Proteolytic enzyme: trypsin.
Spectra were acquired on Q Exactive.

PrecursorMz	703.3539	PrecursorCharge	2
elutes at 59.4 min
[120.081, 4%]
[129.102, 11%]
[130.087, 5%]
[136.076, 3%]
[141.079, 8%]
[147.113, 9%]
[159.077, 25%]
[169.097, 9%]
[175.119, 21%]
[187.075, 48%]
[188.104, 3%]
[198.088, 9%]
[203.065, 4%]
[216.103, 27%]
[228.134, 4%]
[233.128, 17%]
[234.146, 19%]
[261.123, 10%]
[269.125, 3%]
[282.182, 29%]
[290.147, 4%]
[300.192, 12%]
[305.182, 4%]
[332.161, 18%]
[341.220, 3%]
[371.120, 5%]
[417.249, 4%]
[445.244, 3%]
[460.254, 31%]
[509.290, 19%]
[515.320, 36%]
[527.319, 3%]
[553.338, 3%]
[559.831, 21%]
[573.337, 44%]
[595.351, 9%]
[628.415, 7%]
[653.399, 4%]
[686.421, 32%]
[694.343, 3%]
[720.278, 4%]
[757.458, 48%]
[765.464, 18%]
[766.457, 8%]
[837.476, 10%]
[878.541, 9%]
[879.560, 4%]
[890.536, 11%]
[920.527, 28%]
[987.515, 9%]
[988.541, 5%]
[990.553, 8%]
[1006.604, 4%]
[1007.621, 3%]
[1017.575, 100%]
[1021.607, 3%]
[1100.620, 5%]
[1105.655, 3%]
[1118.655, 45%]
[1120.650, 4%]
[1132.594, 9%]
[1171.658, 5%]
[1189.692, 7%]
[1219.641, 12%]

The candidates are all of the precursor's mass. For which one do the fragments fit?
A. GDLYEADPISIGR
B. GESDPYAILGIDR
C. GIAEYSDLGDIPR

B, GESDPYAILGIDR. b and y ions matched: 1 for A, 12 for B and 1 for C.

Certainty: 0.99
Assigned peaks:
| m/z | ion |
|---|---|
| 136.076 | imm Y |
| 159.077 | a2+ |
| 175.119 | y1+ |
| 203.065 | SD internal |
| 233.128 | PY-CO internal |
| 261.123 | PY internal |
| 290.147 | y2+ |
| 332.161 | PYA internal |
| 371.120 | b4-H2O+ |
| 445.244 | PYAI internal |
| 460.254 | y4+ |
| 509.290 | y9++ |
| 573.337 | y5+ |
| 686.421 | y6+ |
| 694.343 | precursor-H2O++ |
| 720.278 | b7+ |
| 757.458 | y7+ |
| 920.527 | y8+ |
| 1017.575 | y9+ |
| 1132.594 | y10+ |
| 1219.641 | y11+ |
Probably mixed in: VSLVQIHLPALSK/2 at m/z 702.93, with y1+ 147.113, y2+ 234.146, b3+ 300.192, y5+ 515.320, b5+ 527.319, y7+ 765.464, y9+ 1006.604